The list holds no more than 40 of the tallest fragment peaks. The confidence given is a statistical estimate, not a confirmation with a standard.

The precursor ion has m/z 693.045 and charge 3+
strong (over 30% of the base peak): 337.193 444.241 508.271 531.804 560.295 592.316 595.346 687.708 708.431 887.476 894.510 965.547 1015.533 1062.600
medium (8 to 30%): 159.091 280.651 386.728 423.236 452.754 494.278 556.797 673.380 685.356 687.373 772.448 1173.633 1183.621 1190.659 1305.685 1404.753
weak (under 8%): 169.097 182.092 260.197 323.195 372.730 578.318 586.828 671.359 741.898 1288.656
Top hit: no reliable match
Measured neutral mass: 2076.113 Da

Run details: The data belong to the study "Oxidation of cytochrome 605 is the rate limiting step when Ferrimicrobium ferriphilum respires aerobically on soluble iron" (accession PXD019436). The material is from Ferrimicrobium acidiphilum DSM 19497. Conditions of this sample: strain: DSM 19497; material: cells. Proteolysis: trypsin. Acquired on Orbitrap Fusion with HCD.